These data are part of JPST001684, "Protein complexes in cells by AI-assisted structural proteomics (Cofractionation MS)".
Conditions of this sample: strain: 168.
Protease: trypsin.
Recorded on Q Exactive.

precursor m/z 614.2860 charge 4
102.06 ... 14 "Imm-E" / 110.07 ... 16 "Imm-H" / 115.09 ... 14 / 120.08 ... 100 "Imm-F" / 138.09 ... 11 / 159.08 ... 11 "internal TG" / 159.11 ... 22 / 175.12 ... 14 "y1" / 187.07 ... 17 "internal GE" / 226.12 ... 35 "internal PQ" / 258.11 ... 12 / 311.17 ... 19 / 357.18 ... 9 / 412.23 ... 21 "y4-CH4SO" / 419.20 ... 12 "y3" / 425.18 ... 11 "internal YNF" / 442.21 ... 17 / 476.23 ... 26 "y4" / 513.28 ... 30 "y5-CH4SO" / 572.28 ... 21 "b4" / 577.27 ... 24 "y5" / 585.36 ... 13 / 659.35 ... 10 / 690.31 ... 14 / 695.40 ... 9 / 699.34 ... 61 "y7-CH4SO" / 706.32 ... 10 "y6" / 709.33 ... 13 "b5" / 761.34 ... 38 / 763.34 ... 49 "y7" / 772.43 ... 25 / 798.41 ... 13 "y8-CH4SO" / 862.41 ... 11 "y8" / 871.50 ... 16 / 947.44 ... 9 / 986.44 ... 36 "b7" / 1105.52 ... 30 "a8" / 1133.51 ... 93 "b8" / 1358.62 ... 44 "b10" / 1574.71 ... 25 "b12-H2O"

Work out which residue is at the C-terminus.
The residue is arginine (R).

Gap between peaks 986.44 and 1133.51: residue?
With a residue mass of 147.07, phenylalanine (F) matches the gap of 147.07.

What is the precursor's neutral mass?
M = (m/z − 1.00728) × 4 = 2453.115 Da.

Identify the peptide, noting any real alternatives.
RFMHHYNFPQFSVGETGPM[+15.9949]R
Reliability: very high

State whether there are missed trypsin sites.
1, C-terminal to R1.

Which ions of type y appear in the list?
y1, y3, y4, y5, y6, y7 and y8.

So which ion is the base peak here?
m/z 120.08 corresponds to Imm-F, i.e. the immonium ion of phenylalanine.

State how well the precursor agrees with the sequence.
The error is -0.3 ppm relative to the theoretical m/z of 614.2862.